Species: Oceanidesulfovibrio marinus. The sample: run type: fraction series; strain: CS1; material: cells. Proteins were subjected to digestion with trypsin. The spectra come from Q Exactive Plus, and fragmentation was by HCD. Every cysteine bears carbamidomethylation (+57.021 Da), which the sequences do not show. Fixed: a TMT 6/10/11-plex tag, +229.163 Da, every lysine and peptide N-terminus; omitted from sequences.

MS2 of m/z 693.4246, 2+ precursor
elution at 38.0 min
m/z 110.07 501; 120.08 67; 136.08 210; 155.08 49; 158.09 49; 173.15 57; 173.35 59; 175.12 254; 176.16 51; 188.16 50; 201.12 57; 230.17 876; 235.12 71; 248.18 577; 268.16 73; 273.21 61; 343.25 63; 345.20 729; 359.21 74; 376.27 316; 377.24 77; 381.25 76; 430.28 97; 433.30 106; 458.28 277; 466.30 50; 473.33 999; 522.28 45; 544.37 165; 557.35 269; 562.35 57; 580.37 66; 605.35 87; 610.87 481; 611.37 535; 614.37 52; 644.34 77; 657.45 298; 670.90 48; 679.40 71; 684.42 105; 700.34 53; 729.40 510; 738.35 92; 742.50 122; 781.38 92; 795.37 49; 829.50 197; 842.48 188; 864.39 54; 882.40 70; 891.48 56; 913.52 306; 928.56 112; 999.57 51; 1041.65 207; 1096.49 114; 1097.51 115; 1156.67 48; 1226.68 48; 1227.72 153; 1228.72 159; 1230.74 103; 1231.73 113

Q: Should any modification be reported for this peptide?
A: No, nothing to report.

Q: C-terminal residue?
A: Lysine, K.

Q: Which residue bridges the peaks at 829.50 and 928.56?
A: Gap 99.06: valine (V), residue mass 99.07.

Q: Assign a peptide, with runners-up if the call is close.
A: DIVGDLAPK
Match probability: 99%

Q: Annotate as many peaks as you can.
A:
230.17	whole tag
345.20	b1+
376.27	y1+
430.28	a2+
458.28	b2+
473.33	y2+
544.37	y3+
557.35	b3+
614.37	b4+
657.45	y4+
684.42	p-H2O++
729.40	b5+
829.50	y6+
842.48	b6+
913.52	b7+
928.56	y7+
1041.65	y8+

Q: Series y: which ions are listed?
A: y1, y2, y3, y4, y6, y7 and y8.